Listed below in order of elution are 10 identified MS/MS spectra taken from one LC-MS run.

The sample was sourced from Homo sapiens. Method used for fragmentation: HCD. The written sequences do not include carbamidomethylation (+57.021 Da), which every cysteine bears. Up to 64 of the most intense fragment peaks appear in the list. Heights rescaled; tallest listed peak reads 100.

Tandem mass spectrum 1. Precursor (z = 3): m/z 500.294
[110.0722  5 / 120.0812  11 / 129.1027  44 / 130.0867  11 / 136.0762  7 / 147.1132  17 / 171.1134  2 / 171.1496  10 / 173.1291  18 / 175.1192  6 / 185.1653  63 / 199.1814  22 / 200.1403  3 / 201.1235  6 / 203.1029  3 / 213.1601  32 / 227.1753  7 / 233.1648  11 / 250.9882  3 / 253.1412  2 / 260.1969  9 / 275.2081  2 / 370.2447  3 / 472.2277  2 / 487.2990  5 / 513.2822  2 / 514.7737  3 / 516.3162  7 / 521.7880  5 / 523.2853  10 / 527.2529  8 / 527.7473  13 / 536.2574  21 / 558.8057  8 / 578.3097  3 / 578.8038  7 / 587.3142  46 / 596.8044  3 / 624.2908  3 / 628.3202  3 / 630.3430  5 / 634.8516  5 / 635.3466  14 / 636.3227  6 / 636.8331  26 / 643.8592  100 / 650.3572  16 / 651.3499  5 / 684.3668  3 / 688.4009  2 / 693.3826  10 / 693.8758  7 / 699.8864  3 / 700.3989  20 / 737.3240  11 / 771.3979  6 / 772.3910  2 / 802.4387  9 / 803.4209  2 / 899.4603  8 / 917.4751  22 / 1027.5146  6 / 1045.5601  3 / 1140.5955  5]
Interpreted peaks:
129.1027: y1-H2O
130.0867: y1-NH3
147.1132: y1
171.1134: internal LG
185.1653: a2
199.1814: internal LL-CO
200.1403: internal AK
213.1601: b2
227.1753: internal LL
260.1969: y2
370.2447: y3-H2O
514.7737: y9-NH3 2+
516.3162: y4
523.2853: y9 2+
558.8057: y10 2+
578.3097: y11-H2O 2+
578.8038: y11-NH3 2+
587.3142: y11 2+
634.8516: y12-H2O 2+
635.3466: y12-NH3 2+
643.8592: y12 2+
688.4009: y6
700.3989: y13 2+
802.4387: y7
899.4603: y8-H2O
917.4751: y8
1045.5601: y9
Peptide candidates: {"VLLGAKDNTAQQIK": 0.99}
Formula: C65H115N19O21
Share of listed intensity explained: 65%
Source protein: Serpin B3 (SERPINB3, P29508)

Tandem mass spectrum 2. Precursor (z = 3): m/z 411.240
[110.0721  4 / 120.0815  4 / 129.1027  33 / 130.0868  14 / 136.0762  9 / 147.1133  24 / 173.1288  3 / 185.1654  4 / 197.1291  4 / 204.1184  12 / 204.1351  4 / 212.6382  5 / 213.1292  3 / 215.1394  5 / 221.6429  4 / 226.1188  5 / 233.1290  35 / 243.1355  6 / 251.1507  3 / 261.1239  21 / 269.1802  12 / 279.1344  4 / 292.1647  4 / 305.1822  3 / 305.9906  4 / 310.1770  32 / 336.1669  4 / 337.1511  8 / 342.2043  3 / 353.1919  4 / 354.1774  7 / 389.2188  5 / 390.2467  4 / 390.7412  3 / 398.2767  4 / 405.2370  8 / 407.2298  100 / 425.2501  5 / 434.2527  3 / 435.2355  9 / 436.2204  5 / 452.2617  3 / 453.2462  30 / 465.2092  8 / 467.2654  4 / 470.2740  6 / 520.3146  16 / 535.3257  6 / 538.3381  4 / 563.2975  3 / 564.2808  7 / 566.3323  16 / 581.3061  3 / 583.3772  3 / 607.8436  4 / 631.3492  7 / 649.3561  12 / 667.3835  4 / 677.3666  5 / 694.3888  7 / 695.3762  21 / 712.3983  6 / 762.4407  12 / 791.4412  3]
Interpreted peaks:
129.1027: y1-H2O
130.0868: y1-NH3
136.0762: immonium Y
147.1133: y1
204.1184: y3 2+
215.1394: internal LE-CO
233.1290: internal PY-CO
243.1355: internal LE
261.1239: internal PY
292.1647: y2-H2O
310.1770: y2
342.2043: internal VLE
353.1919: b3-H2O
354.1774: b3-NH3
389.2188: y3-H2O
405.2370: parent-H2O 3+
407.2298: y3
452.2617: b4-H2O
453.2462: b4-NH3
470.2740: b4
520.3146: y4
566.3323: b5-NH3
631.3492: y5-H2O
649.3561: y5
694.3888: b6-H2O
695.3762: b6-NH3
712.3983: b6
762.4407: y6
Peptide candidates: {"[Carbamyl]-QAKVLEIPYK": 0.99}
Formula: C57H94N14O16
Share of listed intensity explained: 74%

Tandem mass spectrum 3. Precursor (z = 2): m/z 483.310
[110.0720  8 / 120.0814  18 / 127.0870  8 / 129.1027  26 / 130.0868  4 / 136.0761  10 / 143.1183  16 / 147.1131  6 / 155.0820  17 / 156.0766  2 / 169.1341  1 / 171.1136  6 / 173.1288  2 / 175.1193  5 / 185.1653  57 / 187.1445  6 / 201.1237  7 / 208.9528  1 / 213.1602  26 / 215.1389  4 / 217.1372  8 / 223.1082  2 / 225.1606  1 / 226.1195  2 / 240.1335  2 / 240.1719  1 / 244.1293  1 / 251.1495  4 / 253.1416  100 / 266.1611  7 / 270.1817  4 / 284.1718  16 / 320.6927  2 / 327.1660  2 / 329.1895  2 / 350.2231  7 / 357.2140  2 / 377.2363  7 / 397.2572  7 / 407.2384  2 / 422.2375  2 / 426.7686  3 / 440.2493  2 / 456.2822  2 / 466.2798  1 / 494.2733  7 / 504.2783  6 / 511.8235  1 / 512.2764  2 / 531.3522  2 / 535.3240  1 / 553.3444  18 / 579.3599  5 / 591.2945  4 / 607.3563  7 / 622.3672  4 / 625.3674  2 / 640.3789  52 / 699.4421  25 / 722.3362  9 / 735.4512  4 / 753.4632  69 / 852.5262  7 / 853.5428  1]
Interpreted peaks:
110.0720: immonium H
129.1027: y1-H2O
130.0868: y1-NH3
147.1131: y1
173.1288: internal LS-CO
185.1653: a2
201.1237: internal LS
213.1602: b2
226.1195: internal SGV-H2O
244.1293: internal SGV
251.1495: internal LH
266.1611: y2-H2O
270.1817: internal GVL
284.1718: y2
320.6927: y6 2+
357.2140: internal VLSG
377.2363: y7 2+
397.2572: y3
407.2384: internal GVLH
426.7686: y8 2+
553.3444: y5
622.3672: y6-H2O
640.3789: y6
735.4512: y7-H2O
753.4632: y7
852.5262: y8
Peptide candidates: {"LVLSGVLHK": 0.99}
Formula: C45H80N12O11
Share of listed intensity explained: 54%
Source protein: Serpin B3 (SERPINB3, P29508)

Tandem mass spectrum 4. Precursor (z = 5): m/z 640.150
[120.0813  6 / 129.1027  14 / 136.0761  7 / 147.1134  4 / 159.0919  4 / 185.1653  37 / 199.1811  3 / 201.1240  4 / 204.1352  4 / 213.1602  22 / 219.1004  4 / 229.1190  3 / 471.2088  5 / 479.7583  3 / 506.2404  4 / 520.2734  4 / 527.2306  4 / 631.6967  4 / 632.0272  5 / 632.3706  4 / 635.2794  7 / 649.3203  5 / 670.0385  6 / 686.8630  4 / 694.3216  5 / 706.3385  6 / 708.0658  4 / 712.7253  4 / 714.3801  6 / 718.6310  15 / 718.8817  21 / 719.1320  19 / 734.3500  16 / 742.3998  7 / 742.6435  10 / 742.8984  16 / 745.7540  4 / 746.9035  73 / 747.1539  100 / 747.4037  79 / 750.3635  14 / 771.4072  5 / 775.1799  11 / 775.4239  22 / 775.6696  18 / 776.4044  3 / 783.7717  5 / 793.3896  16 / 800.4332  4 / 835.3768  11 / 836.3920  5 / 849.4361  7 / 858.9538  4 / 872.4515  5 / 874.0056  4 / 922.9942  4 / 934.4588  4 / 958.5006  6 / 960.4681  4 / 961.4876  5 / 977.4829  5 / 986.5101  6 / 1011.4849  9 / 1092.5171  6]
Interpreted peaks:
120.0813: immonium F
129.1027: y1-H2O
147.1134: y1
185.1653: a2
204.1352: y2
213.1602: b2
520.2734: y5
649.3203: y6
750.3635: y7
849.4361: y8
858.9538: y15 2+
872.4515: y23 3+
922.9942: y16 2+
960.4681: y9-NH3
977.4829: y9
1092.5171: y10
Peptide candidates: {"VLLGAKDNTAQQIKKVLHFDQVTENTTGK": 0.90}
Formula: C140H234N40O45
Share of listed intensity explained: 20%
Source protein: Serpin B3 (SERPINB3, P29508)

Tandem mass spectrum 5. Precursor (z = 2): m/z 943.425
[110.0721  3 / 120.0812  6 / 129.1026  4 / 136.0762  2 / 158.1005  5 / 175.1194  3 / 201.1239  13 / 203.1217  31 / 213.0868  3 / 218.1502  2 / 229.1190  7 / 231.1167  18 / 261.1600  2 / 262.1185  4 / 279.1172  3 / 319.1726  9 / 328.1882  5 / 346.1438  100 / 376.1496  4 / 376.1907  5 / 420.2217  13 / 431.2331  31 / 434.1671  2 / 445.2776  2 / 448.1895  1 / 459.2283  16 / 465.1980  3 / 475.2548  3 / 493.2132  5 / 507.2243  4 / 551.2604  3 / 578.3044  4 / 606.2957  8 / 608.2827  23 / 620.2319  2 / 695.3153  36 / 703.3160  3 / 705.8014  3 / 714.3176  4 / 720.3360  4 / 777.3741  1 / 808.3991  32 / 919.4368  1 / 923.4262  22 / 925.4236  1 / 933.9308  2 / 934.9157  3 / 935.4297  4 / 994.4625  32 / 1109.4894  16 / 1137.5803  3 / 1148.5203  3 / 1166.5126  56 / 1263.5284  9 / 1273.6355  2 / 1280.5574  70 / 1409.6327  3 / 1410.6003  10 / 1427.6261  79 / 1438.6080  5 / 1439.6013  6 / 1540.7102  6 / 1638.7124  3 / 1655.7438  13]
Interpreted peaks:
120.0812: immonium F
175.1194: y1
201.1239: internal LS
203.1217: a2
229.1190: internal DI
231.1167: b2
261.1600: internal IF
262.1185: internal FN
319.1726: y3
328.1882: internal VDI
346.1438: b3
420.2217: y4
431.2331: a4
434.1671: internal FNGD
459.2283: b4
475.2548: internal VDIF
551.2604: y5
578.3044: a5
606.2957: b5
608.2827: y6
695.3153: y7
703.3160: b6-NH3
705.8014: y14-NH3 2+
714.3176: y14 2+
720.3360: b6
808.3991: y8
923.4262: y9
934.9157: parent-NH3 2+
994.4625: y10
1109.4894: y11
1166.5126: y12
1263.5284: y13-NH3
1280.5574: y13
1410.6003: y14-NH3
1427.6261: y14
1540.7102: y15
1638.7124: y16-NH3
1655.7438: y16
Peptide candidates: {"MVDIFNGDADLSGMTGSR": 0.99}
Formula: C77H124N22O29S2
Share of listed intensity explained: 90%
Source protein: Serpin B3 (SERPINB3, P29508)

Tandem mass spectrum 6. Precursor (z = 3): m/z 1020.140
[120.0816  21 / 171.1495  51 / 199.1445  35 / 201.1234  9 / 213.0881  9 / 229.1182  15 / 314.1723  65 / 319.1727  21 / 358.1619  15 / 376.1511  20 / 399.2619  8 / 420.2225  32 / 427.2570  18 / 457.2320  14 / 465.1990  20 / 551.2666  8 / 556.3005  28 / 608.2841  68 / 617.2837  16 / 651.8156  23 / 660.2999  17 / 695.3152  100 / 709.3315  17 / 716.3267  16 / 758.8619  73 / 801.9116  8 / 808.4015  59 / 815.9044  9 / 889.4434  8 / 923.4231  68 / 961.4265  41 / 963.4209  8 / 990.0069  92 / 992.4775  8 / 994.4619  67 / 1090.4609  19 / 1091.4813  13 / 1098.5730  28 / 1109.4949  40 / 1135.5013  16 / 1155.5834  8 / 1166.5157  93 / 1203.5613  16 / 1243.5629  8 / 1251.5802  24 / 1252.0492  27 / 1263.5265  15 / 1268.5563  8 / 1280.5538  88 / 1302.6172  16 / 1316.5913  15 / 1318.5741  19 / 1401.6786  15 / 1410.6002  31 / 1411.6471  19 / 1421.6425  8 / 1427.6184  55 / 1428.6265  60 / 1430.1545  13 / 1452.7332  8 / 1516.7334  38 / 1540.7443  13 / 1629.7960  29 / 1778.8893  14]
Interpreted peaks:
120.0816: immonium F
201.1234: internal LS
229.1182: internal DI
319.1727: y3
420.2225: y4
551.2666: y5
608.2841: y6
695.3152: y7
808.4015: y8
923.4231: y9
963.4209: y19-NH3 2+
994.4619: y10
1091.4813: y11-H2O
1098.5730: b9-H2O
1109.4949: y11
1155.5834: b10-H2O
1166.5157: y12
1263.5265: y13-NH3
1280.5538: y13
1410.6002: y14-NH3
1427.6184: y14
1428.6265: y14 isotope
1778.8893: b15
Peptide candidates: {"[Acetyl]-DLKDTLRTMGMVDIFNGDADLSGMTGSR": 0.85, "DLK[Acetyl]DTLRTMGMVDIFNGDADLSGMTGSR": 0.05}
The doubt is over which residue is modified.
Formula: C126H208N36O46S3
Share of listed intensity explained: 50%
Source protein: Serpin B3 (SERPINB3, P29508)

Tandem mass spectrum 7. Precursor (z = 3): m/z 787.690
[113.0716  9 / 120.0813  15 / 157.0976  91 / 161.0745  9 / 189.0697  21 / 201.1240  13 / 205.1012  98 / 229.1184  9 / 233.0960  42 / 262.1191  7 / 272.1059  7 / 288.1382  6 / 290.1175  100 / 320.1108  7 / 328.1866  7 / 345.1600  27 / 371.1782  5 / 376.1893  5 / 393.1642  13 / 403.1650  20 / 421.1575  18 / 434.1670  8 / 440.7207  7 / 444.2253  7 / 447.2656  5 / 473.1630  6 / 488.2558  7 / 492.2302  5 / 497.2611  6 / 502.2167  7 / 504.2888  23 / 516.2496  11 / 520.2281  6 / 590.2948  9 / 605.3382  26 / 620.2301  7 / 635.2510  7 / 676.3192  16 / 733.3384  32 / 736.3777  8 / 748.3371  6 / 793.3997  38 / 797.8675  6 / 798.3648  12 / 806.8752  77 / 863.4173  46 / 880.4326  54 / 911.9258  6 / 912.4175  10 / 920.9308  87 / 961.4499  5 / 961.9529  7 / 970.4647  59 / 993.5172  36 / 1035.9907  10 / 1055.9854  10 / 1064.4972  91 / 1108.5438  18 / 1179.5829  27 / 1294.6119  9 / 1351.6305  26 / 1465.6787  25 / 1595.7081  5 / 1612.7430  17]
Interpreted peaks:
120.0813: immonium F
205.1012: a2
233.0960: b2
262.1191: a3
272.1059: b3-H2O
288.1382: internal GMV
290.1175: b3
320.1108: internal MGM
328.1866: internal VDI
376.1893: internal DIF
393.1642: a4
403.1650: internal GMVD
421.1575: b4
434.1670: internal FNGD
492.2302: a5
502.2167: b5-H2O
520.2281: b5
635.2510: b6
748.3371: b7
798.3648: y16-H2O 2+
912.4175: y18-H2O 2+
961.9529: y19-H2O 2+
1055.9854: y21-H2O 2+
1595.7081: y16-H2O
Peptide candidates: {"TMGMVDIFNGDADLSGM[Oxidation]TGSRGL": 0.90}
Formula: C96H157N27O36S3
Share of listed intensity explained: 30%
Source protein: Serpin B3 (SERPINB3, P29508)

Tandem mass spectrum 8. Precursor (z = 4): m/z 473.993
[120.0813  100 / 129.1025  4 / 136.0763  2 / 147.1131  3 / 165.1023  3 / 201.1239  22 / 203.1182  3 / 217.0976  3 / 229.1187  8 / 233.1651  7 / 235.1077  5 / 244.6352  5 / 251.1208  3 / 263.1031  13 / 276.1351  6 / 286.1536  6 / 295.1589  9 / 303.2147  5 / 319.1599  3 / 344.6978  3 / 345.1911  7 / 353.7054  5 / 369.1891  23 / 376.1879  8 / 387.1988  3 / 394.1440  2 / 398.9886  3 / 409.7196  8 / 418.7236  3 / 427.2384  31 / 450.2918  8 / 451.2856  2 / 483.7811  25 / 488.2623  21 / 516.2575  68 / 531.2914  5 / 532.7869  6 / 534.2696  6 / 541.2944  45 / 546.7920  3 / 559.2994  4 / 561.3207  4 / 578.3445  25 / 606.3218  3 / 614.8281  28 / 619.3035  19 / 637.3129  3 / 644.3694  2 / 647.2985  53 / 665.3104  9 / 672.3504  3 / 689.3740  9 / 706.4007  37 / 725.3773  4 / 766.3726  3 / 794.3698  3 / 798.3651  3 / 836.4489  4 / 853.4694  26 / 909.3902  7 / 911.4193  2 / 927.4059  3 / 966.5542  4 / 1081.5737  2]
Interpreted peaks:
120.0813: immonium F
129.1025: y1-H2O
147.1131: y1
201.1239: internal DL-CO
229.1187: internal DL
235.1077: internal FD-CO
263.1031: internal FD
276.1351: internal FQ
303.2147: y2
345.1911: y5-NH3 2+
353.7054: y5 2+
369.1891: b3-H2O
376.1879: internal FDL
387.1988: b3
394.1440: internal MFD
418.7236: y6-NH3 2+
427.2384: y6 2+
483.7811: y7 2+
516.2575: b4-H2O
534.2696: b4
541.2944: y8 2+
561.3207: y4-NH3
578.3445: y4
614.8281: y9 2+
637.3129: a5
647.2985: b5-H2O
665.3104: b5
689.3740: y5-NH3
706.4007: y5
794.3698: b6-H2O
836.4489: y6-NH3
853.4694: y6
909.3902: b7-H2O
927.4059: b7
966.5542: y7
1081.5737: y8
Peptide candidates: {"[Carbamyl]-NTKFMFDLFQQFRK": 0.98}
Formula: C88H129N23O22S
Share of listed intensity explained: 81%

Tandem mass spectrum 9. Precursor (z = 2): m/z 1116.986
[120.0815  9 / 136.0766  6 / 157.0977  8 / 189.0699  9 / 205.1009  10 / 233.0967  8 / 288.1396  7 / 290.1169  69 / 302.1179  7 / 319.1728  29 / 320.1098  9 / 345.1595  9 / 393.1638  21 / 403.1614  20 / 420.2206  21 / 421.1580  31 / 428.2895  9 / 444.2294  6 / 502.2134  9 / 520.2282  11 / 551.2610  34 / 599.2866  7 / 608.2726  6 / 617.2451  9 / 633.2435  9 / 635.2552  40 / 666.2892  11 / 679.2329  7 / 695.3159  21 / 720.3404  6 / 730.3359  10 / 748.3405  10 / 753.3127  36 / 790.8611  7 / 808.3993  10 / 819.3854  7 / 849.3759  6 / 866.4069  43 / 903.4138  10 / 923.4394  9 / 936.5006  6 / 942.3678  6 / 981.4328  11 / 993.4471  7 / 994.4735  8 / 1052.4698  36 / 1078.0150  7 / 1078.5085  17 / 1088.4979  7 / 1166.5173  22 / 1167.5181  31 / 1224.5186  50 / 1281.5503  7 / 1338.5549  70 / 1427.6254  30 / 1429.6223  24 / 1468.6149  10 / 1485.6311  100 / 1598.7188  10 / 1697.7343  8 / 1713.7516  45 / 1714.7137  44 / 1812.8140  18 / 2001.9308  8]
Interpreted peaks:
120.0815: immonium F
189.0699: internal MG
205.1009: a2
233.0967: b2
288.1396: internal GMV
290.1169: b3
319.1728: y3
320.1098: internal MGM
393.1638: a4
421.1580: b4
502.2134: b5-H2O
520.2282: b5
617.2451: b6-H2O
635.2552: b6
720.3404: a7
730.3359: b7-H2O
748.3405: b7
790.8611: y16-H2O 2+
1166.5173: y12
1167.5181: y12 isotope
1338.5549: y14
1468.6149: y15-NH3
1485.6311: y15
1598.7188: y16
1713.7516: y17
1812.8140: y18
Peptide candidates: {"TMGMVDIFN[Deamidated]GDADLSGMTGSRG": 0.85}
Formula: C90H145N25O35S3
Share of listed intensity explained: 51%
Source protein: Serpin B3 (SERPINB3, P29508)

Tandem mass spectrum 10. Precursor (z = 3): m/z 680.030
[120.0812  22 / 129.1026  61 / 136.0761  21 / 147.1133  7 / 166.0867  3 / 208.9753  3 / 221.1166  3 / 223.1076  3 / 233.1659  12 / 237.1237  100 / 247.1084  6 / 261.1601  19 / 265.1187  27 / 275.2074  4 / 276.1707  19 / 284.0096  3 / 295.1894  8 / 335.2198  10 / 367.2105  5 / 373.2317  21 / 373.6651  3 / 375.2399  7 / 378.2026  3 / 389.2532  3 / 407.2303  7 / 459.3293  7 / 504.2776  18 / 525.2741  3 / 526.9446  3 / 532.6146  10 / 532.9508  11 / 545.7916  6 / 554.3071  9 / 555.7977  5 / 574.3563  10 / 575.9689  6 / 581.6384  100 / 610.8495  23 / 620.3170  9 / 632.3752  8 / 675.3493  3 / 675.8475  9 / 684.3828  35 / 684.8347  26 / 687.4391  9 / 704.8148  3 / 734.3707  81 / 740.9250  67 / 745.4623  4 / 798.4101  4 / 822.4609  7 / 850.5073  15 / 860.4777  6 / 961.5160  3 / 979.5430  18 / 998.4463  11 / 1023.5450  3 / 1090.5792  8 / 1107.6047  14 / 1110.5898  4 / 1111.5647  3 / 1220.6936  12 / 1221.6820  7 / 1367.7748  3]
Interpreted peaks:
120.0812: immonium F
136.0761: immonium Y
373.2317: y6 2+
375.2399: internal FKV
389.2532: y3
504.2776: y4
532.6146: y13 3+
532.9508: y13 3+ isotope
554.3071: b4-NH3
555.7977: y9 2+
581.6384: y14 3+
620.3170: y10 2+
632.3752: y5
684.8347: y11 2+
734.3707: y12 2+
745.4623: y6
798.4101: y13 2+
860.4777: y7
1023.5450: y8
1110.5898: y9
Peptide candidates: {"[Acetyl]-PRFKVEESYDLKDTLR": 0.90}
Formula: C91H144N24O29
Share of listed intensity explained: 39%
Source protein: Serpin B3 (SERPINB3, P29508)